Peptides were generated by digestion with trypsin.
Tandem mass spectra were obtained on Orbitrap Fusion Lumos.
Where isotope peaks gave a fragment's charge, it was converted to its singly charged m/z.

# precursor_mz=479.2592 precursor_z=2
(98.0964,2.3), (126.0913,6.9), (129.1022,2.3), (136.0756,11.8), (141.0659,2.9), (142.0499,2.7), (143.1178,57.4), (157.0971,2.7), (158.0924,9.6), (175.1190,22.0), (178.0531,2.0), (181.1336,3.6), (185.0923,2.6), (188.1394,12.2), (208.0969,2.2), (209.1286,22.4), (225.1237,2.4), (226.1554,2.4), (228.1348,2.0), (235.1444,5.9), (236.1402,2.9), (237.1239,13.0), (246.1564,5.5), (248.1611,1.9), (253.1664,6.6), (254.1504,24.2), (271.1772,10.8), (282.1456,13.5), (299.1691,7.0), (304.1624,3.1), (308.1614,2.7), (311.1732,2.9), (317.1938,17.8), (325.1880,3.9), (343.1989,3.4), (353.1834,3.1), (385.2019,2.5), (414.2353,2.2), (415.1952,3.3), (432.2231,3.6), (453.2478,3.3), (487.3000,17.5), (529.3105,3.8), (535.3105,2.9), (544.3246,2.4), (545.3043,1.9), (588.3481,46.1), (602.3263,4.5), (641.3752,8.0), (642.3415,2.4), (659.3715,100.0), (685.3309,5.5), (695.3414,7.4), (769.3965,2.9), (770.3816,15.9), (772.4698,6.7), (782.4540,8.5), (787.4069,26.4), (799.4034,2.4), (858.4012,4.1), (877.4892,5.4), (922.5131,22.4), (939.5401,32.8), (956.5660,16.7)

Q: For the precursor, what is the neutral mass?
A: Result 956.504 Da; calc: (m/z − 1.00728) × 2.

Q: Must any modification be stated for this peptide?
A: Yes, carbamidomethylation on the N-terminus.

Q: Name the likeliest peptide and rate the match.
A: [Carbamidomethyl]-LQGGLQER
Certainty: 0.85
Runners-up: something unlisted (0.15)

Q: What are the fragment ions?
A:
143.1178: a1
158.0924: y1-NH3
175.1190: y1
228.1348: int GGL
271.1772: a2
282.1456: b2-NH3
299.1691: b2
304.1624: y2
385.2019: y7-H2O²⁺
415.1952: y3-NH3
432.2231: y3
545.3043: y4
602.3263: y5
769.3965: y7-H2O
770.3816: y7-NH3
787.4069: y7

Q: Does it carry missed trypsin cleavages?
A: No missed cleavages.

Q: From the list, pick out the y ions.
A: y1, y2, y3, y4, y5 and y7.

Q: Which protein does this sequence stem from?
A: Nucleolar RNA helicase 2 (Ddx21, Q9JIK5), residues 320 to 327.

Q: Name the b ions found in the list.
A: b2.